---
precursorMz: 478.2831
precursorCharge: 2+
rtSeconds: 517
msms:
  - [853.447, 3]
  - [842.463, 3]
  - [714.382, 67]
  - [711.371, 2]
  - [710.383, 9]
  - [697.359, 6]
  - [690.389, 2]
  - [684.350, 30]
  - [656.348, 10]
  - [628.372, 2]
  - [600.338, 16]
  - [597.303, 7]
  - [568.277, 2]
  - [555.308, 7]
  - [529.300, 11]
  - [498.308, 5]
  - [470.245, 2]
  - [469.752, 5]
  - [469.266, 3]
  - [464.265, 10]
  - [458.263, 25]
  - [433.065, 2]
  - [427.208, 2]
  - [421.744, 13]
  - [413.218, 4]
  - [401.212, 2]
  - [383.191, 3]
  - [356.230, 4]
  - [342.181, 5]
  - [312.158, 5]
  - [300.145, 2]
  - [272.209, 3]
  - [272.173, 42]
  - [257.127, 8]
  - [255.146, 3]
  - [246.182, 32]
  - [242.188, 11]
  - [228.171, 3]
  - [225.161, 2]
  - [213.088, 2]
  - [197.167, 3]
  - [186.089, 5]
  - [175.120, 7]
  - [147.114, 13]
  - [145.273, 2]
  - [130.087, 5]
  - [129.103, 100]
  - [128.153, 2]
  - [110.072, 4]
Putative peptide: LKNAAPDVK
Estimated confidence: almost certain
Chemical formula: C42H74N12O13
Precursor mass error: +1.9 ppm
Measured neutral mass: 954.552 Da
Explained peaks: {"129.103": "y1-H2O", "130.087": "y1-NH3", "147.114": "y1", "186.089": "internal NA", "213.088": "internal PD", "225.161": "b2-NH3", "228.171": "y2-H2O", "242.188": "b2", "246.182": "y2", "257.127": "internal NAA", "312.158": "internal PDV", "356.230": "b3", "383.191": "internal APDV", "421.744": "y8(2+)", "458.263": "y4", "498.308": "b5", "529.300": "y5", "600.338": "y6", "697.359": "y7-NH3", "710.383": "b7", "714.382": "y7"}

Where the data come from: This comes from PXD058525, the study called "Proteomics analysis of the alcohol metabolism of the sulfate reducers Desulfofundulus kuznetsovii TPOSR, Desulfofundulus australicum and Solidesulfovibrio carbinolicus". Sample conditions: material: cells; genotype: wild type; treatment: electron donor: methanol; dose: 20 mM; medium: sulfate basal medium with cobalt and vitamin B12; time: mid-exponential phase. The protease used was trypsin. Acquired on Orbitrap Exploris 480 with HCD.